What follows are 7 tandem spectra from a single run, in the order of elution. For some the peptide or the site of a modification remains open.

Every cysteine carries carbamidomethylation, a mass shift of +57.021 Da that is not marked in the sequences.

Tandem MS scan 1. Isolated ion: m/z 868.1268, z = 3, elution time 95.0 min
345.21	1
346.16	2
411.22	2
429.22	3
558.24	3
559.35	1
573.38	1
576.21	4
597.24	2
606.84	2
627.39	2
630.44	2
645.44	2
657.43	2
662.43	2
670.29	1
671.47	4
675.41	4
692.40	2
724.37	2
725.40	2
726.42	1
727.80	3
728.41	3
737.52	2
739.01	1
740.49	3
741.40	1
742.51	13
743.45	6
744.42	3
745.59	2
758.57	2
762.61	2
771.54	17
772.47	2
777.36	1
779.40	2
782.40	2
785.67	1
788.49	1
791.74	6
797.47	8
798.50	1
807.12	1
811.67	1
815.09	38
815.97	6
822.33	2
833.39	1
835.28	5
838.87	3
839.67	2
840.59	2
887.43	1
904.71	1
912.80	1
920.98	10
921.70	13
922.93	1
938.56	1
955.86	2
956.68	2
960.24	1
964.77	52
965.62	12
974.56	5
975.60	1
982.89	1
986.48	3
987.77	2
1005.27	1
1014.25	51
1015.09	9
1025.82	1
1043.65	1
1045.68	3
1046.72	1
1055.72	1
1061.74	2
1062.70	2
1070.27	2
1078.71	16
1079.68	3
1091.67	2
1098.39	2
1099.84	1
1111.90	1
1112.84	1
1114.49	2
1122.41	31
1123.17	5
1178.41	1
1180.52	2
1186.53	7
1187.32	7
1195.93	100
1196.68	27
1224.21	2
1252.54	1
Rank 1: VIFSEVSLVSSLENIQN(+0.98)QQNKPK (speculative, 35%); alternatively VIFSEVSLVSSLENIQNQQN(+0.98)KPK (speculative, 35%); alternatively VIFSEVSLVSSLENIQNQQ(+0.98)NKPK (speculative, 10%); alternatively VIFSEVSLVSSLENIQNQ(+0.98)QNKPK (speculative, 10%)
Positional isomers that this scan does not fully resolve.
Labelled peaks (best match): 742.51 -> y_6 | 671.47 -> y_11²⁺ | 771.54 -> y_13²⁺ | 815.09 -> y_14²⁺ | 920.98 -> y_16²⁺ | 964.77 -> y_17²⁺ | 1014.25 -> y_18²⁺ | 1078.71 -> y_19²⁺ | 1122.41 -> y_20²⁺ | 1195.93 -> y_21²⁺ | 797.47 -> y_21³⁺ | 576.21 -> b_5 | 675.41 -> b_6 | 974.56 -> b_9 | 1061.74 -> b_10 | 725.40 -> y_6-NH3 | 558.24 -> b_5-H2O | 657.43 -> b_6-H2O | 559.35 -> b_5-H2O M+1 | 743.45 -> y_6 M+1 | 975.60 -> b_9 M+1 | 1062.70 -> b_10 M+1

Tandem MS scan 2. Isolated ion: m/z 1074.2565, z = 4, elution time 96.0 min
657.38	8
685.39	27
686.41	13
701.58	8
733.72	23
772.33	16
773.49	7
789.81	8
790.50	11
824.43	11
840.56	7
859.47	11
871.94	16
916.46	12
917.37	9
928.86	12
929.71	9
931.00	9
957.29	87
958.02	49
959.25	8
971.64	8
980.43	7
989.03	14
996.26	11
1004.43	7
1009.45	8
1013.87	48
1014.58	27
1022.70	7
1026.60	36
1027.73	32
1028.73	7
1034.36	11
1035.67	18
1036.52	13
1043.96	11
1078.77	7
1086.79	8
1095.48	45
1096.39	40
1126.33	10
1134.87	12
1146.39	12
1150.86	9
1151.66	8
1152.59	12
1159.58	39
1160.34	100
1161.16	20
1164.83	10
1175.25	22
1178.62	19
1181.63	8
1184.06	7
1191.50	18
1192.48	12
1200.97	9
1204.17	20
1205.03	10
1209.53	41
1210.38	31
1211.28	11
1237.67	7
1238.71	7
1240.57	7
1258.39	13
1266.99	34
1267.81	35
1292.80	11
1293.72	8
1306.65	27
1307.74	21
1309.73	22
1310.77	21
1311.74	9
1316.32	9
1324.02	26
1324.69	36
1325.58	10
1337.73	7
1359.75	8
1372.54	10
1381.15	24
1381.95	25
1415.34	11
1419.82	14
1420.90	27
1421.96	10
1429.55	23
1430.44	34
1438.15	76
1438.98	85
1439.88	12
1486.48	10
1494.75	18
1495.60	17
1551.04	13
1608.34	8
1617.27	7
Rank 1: RENEGVSSGFDQINNNDVEYIGNYIRPADGEGN(+0.98)SFIFR (fair, 65%); alternatively RENEGVSSGFDQINNNDVEYIGN(+0.98)YIRPADGEGNSFIFR (speculative, 15%)
Positional isomers that this scan does not fully resolve.
Labelled peaks (best match): 1095.48 -> y_19²⁺ | 1160.34 -> y_20²⁺ | 1266.99 -> y_22²⁺ | 1381.15 -> y_24²⁺ | 1438.15 -> y_25²⁺ | 1494.75 -> y_26²⁺ | 685.39 -> b_6 | 772.33 -> b_7 | 859.47 -> b_8 | 916.46 -> b_9 | 1178.62 -> b_11 | 1306.65 -> b_12 | 1419.82 -> b_13 | 1134.87 -> b_20²⁺ | 1191.50 -> b_21²⁺ | 1086.79 -> y_19-H2O²⁺ | 824.43 -> b_15²⁺ or y_7-NH3 | 1209.53 -> y_21²⁺ or b_33³⁺ | 686.41 -> b_6 M+1 | 773.49 -> b_7 M+1 | 917.37 -> b_9 M+1 | 1307.74 -> b_12 M+1

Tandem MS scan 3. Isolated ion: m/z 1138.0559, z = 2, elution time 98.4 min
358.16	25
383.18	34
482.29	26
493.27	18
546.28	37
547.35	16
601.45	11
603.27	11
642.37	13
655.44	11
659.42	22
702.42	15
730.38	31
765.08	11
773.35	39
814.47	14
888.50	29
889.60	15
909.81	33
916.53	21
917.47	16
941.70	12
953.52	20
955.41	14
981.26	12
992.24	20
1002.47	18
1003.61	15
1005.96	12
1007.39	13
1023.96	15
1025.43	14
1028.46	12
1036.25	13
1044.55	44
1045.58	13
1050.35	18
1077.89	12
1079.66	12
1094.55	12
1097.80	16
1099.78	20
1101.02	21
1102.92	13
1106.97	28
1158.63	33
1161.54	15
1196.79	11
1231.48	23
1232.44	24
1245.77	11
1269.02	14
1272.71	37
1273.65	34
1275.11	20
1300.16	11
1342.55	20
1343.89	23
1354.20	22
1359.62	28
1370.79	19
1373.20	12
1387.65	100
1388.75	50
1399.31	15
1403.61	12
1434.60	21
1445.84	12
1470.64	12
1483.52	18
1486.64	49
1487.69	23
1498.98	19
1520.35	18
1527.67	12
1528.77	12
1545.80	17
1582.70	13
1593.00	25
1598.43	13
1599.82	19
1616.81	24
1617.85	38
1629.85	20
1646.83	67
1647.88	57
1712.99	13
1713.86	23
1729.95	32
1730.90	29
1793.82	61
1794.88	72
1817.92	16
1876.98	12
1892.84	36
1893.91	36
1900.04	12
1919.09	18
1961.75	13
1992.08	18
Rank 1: WPVVFCVN(+0.98)NNQWAISTPNK (tentative, 60%); alternatively WPVVFCVNN(+0.98)NQWAISTPNK (speculative, 30%); alternatively WPVVFCVNNN(+0.98)QWAISTPNK (speculative, 5%)
Positional isomers that this scan does not fully resolve.
Labelled peaks (best match): 358.16 -> y_3 | 546.28 -> y_5 | 659.42 -> y_6 | 730.38 -> y_7 | 916.53 -> y_8 | 1044.55 -> y_9 | 1158.63 -> y_10 | 1272.71 -> y_11 | 1387.65 -> y_12 | 1486.64 -> y_13 | 1646.83 -> y_14 | 1793.82 -> y_15 | 1892.84 -> y_16 | 1992.08 -> y_17 | 383.18 -> b_3 | 482.29 -> b_4 | 888.50 -> b_7 | 1231.48 -> b_10 | 1359.62 -> b_11 | 1545.80 -> b_12 | 1616.81 -> b_13 | 1729.95 -> b_14 | 642.37 -> y_6-NH3 | 1342.55 -> b_11-NH3 | 1527.67 -> b_12-H2O | 547.35 -> y_5 M+1 | 889.60 -> b_7 M+1 | 1045.58 -> y_9 M+1 | 1273.65 -> y_11 M+1 | 1388.75 -> y_12 M+1 | 1487.69 -> y_13 M+1 | 1528.77 -> b_12-H2O M+1 | 1647.88 -> y_14 M+1 | 1730.90 -> b_14 M+1 | 1794.88 -> y_15 M+1 | 1893.91 -> y_16 M+1

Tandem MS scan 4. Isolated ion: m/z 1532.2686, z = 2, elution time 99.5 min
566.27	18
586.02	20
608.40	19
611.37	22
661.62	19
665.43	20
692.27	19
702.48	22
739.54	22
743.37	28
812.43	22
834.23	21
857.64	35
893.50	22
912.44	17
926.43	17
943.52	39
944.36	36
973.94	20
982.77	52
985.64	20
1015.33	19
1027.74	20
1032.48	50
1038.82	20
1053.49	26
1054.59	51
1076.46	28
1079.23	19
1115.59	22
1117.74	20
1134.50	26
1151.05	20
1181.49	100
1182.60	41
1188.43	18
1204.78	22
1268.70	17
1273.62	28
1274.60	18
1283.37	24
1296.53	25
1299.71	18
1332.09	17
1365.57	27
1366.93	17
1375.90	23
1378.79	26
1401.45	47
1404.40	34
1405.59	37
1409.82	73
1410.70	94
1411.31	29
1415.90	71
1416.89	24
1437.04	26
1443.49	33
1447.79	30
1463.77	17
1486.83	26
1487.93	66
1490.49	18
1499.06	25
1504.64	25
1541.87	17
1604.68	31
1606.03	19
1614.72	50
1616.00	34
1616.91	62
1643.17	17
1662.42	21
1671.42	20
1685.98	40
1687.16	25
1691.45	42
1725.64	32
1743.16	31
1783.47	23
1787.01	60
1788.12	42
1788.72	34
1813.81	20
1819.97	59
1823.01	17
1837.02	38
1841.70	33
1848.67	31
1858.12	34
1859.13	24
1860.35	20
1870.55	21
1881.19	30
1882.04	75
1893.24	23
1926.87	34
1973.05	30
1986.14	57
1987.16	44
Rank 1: LKLDQIEAAAQSFAQATAQQANTSESDPK picked at isotope +2 (firm, 99%)
PTMs: none
Elemental formula: C129H209N37O49
Labelled peaks: 1076.46 -> y_10 | 1204.78 -> y_11 | 1447.79 -> y_14 | 1881.19 -> y_18 | 1410.70 -> y_27²⁺ | 982.77 -> b_9 | 1053.49 -> b_10 | 1181.49 -> b_11 | 1268.70 -> b_12 | 1415.90 -> b_13 | 1486.83 -> b_14 | 1685.98 -> b_16 | 1787.01 -> b_17 | 1858.12 -> b_18 | 1986.14 -> b_19 | 1409.82 -> b_27²⁺ | 893.50 -> b_8-H2O | 812.43 -> a_7 | 1182.60 -> b_11 M+1 | 1416.89 -> b_13 M+1 | 1687.16 -> b_16 M+1 | 1788.12 -> b_17 M+1 | 1859.13 -> b_18 M+1 | 1987.16 -> b_19 M+1

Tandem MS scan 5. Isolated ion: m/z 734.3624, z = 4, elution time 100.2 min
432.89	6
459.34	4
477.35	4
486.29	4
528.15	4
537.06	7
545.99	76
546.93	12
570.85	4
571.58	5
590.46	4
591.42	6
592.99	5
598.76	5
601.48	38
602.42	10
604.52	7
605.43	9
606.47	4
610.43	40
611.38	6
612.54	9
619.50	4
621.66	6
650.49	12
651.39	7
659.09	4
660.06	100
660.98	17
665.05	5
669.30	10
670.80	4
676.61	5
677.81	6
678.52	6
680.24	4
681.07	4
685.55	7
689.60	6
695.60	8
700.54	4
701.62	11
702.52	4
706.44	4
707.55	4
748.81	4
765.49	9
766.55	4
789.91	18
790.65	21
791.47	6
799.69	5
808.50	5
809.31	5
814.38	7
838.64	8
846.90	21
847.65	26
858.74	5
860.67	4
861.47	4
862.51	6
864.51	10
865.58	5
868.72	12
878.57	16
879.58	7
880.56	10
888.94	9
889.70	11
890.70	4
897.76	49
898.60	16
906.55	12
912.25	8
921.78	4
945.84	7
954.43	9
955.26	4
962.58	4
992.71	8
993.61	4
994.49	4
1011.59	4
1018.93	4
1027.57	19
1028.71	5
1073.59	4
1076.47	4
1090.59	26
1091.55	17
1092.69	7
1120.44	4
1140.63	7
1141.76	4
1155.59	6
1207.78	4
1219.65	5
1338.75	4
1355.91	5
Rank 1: VTLYNSSDFITNLFVEPEGSDRGSGTK picked at isotope +1 (good, 95%)
PTMs: none
Elemental formula: C128H197N33O46
Labelled peaks: 605.43 -> y_6 | 864.51 -> y_9 | 1090.59 -> y_11 | 545.99 -> y_11²⁺ | 1219.65 -> y_12 | 610.43 -> y_12²⁺ | 660.06 -> y_13²⁺ | 789.91 -> y_15²⁺ | 846.90 -> y_16²⁺ | 897.76 -> y_17²⁺ | 954.43 -> y_18²⁺ | 477.35 -> b_4 | 591.42 -> b_5 | 678.52 -> b_6 | 765.49 -> b_7 | 880.56 -> b_8 | 1140.63 -> b_10 | 459.34 -> b_4-H2O | 862.51 -> b_8-H2O | 650.49 -> a_6 | 1027.57 -> b_9 or y_19²⁺ | 606.47 -> y_6 M+1 | 766.55 -> b_7 M+1 | 865.58 -> y_9 M+1 | 1091.55 -> y_11 M+1 | 1141.76 -> b_10 M+1

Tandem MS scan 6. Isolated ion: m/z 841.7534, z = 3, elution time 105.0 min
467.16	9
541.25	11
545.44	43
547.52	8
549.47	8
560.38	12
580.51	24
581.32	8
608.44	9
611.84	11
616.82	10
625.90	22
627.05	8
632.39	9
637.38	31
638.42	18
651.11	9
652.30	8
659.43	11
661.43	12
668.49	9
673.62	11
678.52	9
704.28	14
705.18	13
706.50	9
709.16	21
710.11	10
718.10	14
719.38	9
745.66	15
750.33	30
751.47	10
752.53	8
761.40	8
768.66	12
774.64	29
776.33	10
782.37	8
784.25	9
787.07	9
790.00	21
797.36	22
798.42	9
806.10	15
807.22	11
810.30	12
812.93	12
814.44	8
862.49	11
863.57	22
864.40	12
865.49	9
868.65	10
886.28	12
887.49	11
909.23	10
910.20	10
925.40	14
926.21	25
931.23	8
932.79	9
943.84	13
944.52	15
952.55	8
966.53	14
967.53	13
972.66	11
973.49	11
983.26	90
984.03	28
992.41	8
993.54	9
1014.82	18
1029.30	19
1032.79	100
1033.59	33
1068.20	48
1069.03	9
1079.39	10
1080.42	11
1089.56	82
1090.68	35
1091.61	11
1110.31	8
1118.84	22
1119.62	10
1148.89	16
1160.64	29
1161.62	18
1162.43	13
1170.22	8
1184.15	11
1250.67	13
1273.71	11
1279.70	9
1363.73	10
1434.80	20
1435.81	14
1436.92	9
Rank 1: unidentified

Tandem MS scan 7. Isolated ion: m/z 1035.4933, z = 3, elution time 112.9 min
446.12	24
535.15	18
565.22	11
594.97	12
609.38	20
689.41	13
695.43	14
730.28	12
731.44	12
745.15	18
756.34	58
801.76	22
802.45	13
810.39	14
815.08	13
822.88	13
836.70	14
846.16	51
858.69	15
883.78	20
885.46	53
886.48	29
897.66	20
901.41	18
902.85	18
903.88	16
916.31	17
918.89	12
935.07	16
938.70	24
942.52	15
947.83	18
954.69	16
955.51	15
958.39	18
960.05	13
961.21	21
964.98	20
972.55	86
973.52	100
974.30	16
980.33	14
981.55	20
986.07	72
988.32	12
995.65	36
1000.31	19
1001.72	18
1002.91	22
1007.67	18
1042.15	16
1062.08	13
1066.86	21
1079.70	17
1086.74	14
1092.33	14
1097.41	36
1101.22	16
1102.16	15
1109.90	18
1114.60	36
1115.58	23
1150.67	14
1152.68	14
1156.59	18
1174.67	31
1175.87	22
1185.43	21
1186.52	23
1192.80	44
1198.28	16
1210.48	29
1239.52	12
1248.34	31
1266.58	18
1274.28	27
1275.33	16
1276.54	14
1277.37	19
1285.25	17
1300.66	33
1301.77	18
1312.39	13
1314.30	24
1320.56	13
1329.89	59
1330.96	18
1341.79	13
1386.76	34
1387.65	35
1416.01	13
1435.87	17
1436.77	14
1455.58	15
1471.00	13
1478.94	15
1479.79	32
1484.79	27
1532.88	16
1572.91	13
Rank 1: ESGFNPGFKGEN(+0.98)AVAIAIDAAASEFYNGQK picked at isotope +1 (good, 90%)
PTMs: deamidation on N12
Elemental formula: C138H203N35O47
Labelled peaks: 609.38 -> y_5 | 756.34 -> y_6 | 885.46 -> y_7 | 972.55 -> y_8 | 1114.60 -> y_10 | 1300.66 -> y_12 | 1484.79 -> y_14 | 1042.15 -> y_20²⁺ | 1285.25 -> y_25²⁺ | 1416.01 -> y_27²⁺ | 689.41 -> b_7 | 1150.67 -> b_11 | 810.39 -> b_16²⁺ | 846.16 -> b_17²⁺ | 960.05 -> b_19²⁺ | 995.65 -> b_20²⁺ | 1066.86 -> b_22²⁺ | 1174.67 -> b_24²⁺ | 1248.34 -> b_25²⁺ | 1329.89 -> b_26²⁺ | 1386.76 -> b_27²⁺ | 1101.22 -> b_23-H2O²⁺ | 886.48 -> y_7 M+1 | 1115.58 -> y_10 M+1 | 1301.77 -> y_12 M+1

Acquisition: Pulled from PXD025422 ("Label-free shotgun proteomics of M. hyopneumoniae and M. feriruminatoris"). The study covers Mesomycoplasma hyopneumoniae 232 and Mycoplasma feriruminatoris. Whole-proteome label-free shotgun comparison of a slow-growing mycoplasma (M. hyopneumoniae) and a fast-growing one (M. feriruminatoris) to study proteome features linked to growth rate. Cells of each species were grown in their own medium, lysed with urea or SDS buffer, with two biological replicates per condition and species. Conditions of this sample: strain: 232; material: cells; medium: Hayflick medium without glucose with 0.5% sodium pyruvate; time: 48 h growth. Digestion protease: trypsin. Acquisition: CID on LTQ Orbitrap Velos. Low-resolution MS/MS; allow 0.5 m/z on fragment masses.